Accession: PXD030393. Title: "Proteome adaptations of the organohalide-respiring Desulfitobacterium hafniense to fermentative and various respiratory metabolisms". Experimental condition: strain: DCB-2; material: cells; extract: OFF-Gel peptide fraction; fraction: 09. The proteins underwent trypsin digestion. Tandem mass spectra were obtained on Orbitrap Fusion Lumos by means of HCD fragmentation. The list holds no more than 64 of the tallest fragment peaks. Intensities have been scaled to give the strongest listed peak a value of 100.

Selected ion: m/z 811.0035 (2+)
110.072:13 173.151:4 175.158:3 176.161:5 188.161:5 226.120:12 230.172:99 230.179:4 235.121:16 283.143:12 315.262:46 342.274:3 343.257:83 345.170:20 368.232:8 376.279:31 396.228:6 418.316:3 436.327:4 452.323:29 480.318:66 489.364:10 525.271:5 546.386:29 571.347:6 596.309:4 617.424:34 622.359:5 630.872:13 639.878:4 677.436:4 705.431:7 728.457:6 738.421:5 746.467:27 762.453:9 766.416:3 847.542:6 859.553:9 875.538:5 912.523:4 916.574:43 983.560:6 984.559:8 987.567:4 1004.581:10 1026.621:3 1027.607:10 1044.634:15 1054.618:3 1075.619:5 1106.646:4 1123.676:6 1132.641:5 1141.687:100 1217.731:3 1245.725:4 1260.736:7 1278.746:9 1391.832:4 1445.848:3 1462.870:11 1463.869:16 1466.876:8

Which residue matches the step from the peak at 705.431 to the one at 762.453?
They sit 57.022 apart, and that matches glycine (G) (residue mass 57.021).

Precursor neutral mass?
The neutral mass is 1619.992 Da, from (m/z − 1.00728) × 2.

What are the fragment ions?
y1+ +K[TMT6plex] 376.279; y2+ +L 489.364; y3+ +G 546.386; y4+ +A 617.424; y5+ +E 746.467; y6+ +I 859.553; y7+ +G 916.574; y8+ +Q 1044.634; y9+ +P 1141.687; y9++ 571.347; y10+ +H 1278.746; y10++ 639.878; b1+ +[TMT6plex]-I 343.257; b2+ +H 480.318; b4+ +PQ 705.431; b5+ +G 762.453; b6+ +I 875.538; b7+ +E 1004.581; b8+ +A 1075.619; b9+ +G 1132.641; b10+ +L 1245.725; y5-H2O+ 728.457; y8-H2O+ 1026.621; y8-NH3+ 1027.607; y9-H2O+ 1123.676; y10-H2O+ 1260.736; y10-H2O++ 630.872; a1+ 315.262; a2+ 452.323; a4+ 677.436; a6+ 847.542; a10+ 1217.731; int PQ 226.120; int HP 235.121; int PQG 283.143; int PQGI 396.228; int PQGIE 525.271; int PQGIEA 596.309; immonium H 110.072; tag ion 230.172

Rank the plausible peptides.
[TMT6plex]-IHPQGIEAGLK[TMT6plex]
Assignment confidence: 0.99

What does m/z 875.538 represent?
mz=875.538; ion=b6+; description=the first 6 residues (IHPQGI), charge 1+

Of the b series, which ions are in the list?
b1, b2, b4, b5, b6, b7, b8, b9 and b10.

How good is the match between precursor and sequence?
Referenced to the computed m/z of 810.9955, the error is +9.8 ppm.